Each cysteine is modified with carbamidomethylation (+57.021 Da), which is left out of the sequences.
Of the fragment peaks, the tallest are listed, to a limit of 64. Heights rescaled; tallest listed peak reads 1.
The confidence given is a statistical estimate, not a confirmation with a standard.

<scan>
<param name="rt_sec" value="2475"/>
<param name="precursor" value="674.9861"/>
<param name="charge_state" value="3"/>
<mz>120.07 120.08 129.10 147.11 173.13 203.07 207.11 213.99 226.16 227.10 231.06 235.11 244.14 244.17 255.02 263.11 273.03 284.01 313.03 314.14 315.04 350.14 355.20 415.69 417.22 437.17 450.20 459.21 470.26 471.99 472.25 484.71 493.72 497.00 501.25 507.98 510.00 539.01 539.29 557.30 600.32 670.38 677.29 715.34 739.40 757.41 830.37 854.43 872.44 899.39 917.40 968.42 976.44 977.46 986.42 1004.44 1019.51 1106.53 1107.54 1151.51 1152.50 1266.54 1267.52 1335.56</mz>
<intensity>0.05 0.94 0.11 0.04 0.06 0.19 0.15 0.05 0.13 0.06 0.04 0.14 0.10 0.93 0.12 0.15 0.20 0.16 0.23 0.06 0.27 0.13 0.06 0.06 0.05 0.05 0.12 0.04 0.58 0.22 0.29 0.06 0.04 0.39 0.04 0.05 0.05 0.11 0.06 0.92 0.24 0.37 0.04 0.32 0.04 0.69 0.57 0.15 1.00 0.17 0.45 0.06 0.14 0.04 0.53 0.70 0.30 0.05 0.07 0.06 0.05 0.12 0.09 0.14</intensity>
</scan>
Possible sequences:
  SRIDQDN[Deamidated]SSFDSLSPEPK (prob. 0.99)
PTMs: deamidation on N7
Monoisotopic mass: 2021.9178 Da
Share of listed intensity explained: 83%
Cleavages seen: 14 of 17
From protein: Angiopoietin-related protein 3 (ANGPTL3, Q9Y5C1)
Location: 17-34
Protein's organism: Homo sapiens
Precursor neutral mass: 2021.936 Da
Order taken from the database: S1-R2, I3-D4, P15-E16
What each peak is: imm F (120.08) | y1-H2O (129.10) | y1 (147.11) | N[Deamidated]S internal (203.07) | SF-CO internal (207.11) | y2-H2O (226.16) | PE internal (227.10) | DN[Deamidated] internal (231.06) | SF internal (235.11) | b2 (244.14) | y2 (244.17) | FD internal (263.11) | SPE internal (314.14) | SFD internal (350.14) | y3-H2O (355.20) | b7 2+ (415.69) | N[Deamidated]SSF internal (437.17) | b8-H2O 2+ (450.20) | b8 2+ (459.21) | y4 (470.26) | b4 (472.25) | b9-H2O 2+ (493.72) | y9-H2O 2+ (501.25) | y5-H2O (539.29) | y5 (557.30) | b5 (600.32) | y6 (670.38) | b12 2+ (677.29) | b6 (715.34) | y7 (757.41) | b7 (830.37) | y8-H2O (854.43) | y8 (872.44) | b8-H2O (899.39) | b8 (917.40) | a9 (976.44) | b9-H2O (986.42) | b9 (1004.44) | y9 (1019.51) | y10 (1106.53) | y10 isotope (1107.54) | b10 (1151.51) | b11 (1266.54) | b12-H2O (1335.56)

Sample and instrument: Species: Homo sapiens. Acquired with HCD fragmentation.